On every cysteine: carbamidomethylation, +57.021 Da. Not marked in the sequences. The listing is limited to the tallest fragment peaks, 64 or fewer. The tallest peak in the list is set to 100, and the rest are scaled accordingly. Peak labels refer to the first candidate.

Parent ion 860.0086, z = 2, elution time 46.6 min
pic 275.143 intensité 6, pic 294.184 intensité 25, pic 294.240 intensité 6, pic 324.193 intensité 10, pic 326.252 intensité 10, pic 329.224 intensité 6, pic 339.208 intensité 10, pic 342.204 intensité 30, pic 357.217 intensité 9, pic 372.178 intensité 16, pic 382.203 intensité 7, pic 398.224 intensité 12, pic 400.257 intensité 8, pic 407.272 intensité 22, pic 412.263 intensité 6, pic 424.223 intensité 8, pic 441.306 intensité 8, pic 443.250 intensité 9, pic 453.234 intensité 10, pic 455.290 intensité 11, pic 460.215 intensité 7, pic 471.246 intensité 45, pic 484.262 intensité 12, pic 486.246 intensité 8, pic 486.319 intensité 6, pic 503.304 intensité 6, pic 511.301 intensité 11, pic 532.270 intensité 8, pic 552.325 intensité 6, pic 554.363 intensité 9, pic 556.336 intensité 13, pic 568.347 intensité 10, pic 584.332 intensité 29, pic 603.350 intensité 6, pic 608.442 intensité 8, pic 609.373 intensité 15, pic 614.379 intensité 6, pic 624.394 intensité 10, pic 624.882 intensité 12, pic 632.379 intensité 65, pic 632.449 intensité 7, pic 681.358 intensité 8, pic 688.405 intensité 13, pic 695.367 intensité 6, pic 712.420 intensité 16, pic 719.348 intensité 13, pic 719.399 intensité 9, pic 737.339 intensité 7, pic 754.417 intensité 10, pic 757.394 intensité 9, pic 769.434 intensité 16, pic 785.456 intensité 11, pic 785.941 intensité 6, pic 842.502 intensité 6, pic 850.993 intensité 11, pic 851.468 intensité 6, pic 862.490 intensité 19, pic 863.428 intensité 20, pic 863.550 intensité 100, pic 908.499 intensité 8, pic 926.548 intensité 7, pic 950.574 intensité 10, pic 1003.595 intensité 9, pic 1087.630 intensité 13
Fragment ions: {"294.184": "y2", "324.193": "b3-18", "342.204": "b3", "407.272": "y3", "443.250": "a4", "453.234": "b4-18", "455.290": "internal-LVEL", "471.246": "b4", "511.301": "y8-17^2+", "556.336": "a5", "568.347": "y9^2+", "584.332": "b5", "624.882": "y10^2+", "632.379": "y5", "769.434": "y6", "850.993": "parent-18^2+", "908.499": "y7-17", "950.574": "b8", "1087.630": "b9"}
Hits: {"ELVELPLRHPQLFK": "70%", "ELVELPLRHPQIFK": "25%"}
Neutral mass: 1718.003 Da

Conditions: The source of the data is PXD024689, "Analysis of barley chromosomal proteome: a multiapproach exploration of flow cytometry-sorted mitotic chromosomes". Taxonomy: Hordeum vulgare. Formaldehyde-fixed flow-sorted chromosomes were decrosslinked by heat, DNA digested by nuclease, proteins digested with trypsin in-gel or in-solution, peptides fractionated by SCX or reversed-phase microgradient, then nanoLC-MS/MS on a maXis UHR-Q-TOF, top-5 data-dependent CID. The sample: strain: Morex. Proteins were digested with trypsin. Instrument of acquisition: maXis.